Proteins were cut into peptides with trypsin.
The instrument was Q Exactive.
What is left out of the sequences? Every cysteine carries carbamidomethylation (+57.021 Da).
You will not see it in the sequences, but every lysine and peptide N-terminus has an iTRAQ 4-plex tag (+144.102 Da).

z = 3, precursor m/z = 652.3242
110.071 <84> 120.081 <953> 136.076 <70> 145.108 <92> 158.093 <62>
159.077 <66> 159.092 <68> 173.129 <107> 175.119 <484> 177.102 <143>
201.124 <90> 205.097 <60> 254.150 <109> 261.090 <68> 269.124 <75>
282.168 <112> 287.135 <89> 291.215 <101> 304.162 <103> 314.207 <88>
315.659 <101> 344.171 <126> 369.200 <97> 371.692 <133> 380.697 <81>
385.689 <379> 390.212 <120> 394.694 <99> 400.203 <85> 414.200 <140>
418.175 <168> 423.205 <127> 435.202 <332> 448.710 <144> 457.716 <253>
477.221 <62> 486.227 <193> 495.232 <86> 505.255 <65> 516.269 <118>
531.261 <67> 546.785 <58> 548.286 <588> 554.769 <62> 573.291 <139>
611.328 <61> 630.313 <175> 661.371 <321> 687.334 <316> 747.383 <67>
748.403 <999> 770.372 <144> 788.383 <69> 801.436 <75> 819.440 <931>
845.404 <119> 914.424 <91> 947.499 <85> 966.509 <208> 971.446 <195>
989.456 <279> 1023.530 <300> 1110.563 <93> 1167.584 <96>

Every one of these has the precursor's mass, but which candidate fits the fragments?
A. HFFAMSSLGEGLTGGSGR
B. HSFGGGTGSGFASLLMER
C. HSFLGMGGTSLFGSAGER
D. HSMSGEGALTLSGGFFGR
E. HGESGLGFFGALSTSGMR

Choice B (HSFGGGTGSGFASLLMER). Series b and y, matched ions: 2 for A, 25 for B, 5 for C, 3 for D and 2 for E.

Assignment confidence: very strong, 99%
Marked peaks: {"110.071": "immonium H", "120.081": "immonium F", "145.108": "cleaved tag", "158.093": "y1-NH3", "159.077": "GT internal", "173.129": "SL-CO internal", "175.119": "y1", "177.102": "FG-CO internal", "201.124": "SL internal", "205.097": "FG internal", "261.090": "ME internal", "282.168": "b1", "287.135": "y2-NH3", "304.162": "y2", "314.207": "SLL internal", "315.659": "b5^2", "344.171": "b6^2", "369.200": "b2", "385.689": "b7-H2O^2", "394.694": "b7^2", "414.200": "b8-H2O^2", "418.175": "y3-NH3", "423.205": "b8^2", "435.202": "y3", "457.716": "b9-H2O^2", "486.227": "b10-H2O^2", "495.232": "b10^2", "516.269": "b3", "531.261": "y4-NH3", "546.785": "y10-H2O^2", "548.286": "y4", "573.291": "b4", "630.313": "b5", "661.371": "y5", "687.334": "b6", "748.403": "y6", "770.372": "b7-H2O", "788.383": "b7", "801.436": "y7-H2O", "819.440": "y7", "845.404": "b8", "914.424": "b9-H2O", "966.509": "y8", "971.446": "b10-H2O", "989.456": "b10", "1023.530": "y9", "1110.563": "y10", "1167.584": "y11"}